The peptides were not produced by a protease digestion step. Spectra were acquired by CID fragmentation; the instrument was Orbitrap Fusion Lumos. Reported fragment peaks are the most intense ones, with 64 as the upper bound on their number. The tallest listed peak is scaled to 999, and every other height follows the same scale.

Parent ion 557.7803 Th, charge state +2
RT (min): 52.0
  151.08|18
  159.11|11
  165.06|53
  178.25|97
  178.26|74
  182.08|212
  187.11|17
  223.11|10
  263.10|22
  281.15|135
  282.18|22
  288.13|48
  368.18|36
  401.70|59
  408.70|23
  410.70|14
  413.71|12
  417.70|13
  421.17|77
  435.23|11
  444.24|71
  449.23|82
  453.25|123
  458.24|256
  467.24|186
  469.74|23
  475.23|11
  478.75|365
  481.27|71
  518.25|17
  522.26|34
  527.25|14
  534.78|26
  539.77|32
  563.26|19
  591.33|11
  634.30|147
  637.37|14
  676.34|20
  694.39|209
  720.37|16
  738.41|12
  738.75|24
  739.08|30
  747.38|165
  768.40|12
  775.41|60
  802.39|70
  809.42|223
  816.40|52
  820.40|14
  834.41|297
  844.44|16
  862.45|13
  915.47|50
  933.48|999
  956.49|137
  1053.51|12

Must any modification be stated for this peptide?
None to report.

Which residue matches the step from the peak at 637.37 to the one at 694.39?
Gap: 57.02 | Match: glycine (G) | Residue mass: 57.02

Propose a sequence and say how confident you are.
ASFDGRISVY [0.99]

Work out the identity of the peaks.
m/z 933.48: b9
m/z 478.75: y8^2+
m/z 834.41: b8
m/z 458.24: b9-18^2+
m/z 809.42: y7
m/z 182.08: y1
m/z 694.39: y6
m/z 467.24: b9^2+
m/z 747.38: b7
m/z 634.30: b6
m/z 956.49: y8
m/z 281.15: y2
m/z 421.17: b4
m/z 481.27: y4
m/z 816.40: b8-18
m/z 915.47: b9-18
m/z 288.13: b3-18
m/z 368.18: y3
m/z 522.26: y9^2+
m/z 469.74: y8-18^2+
m/z 408.70: b8-18^2+
m/z 263.10: int FD
m/z 187.11: int SV
m/z 637.37: y5
m/z 159.11: int SV-28

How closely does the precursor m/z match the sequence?
The calculated m/z equals 557.7800; accordingly, the error equals +0.5 ppm.

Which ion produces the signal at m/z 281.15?
The peak at m/z 281.15 is the ion y2, which here means the last 2 residues (VY), charge 1+.

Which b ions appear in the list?
b4, b6, b7, b8 and b9.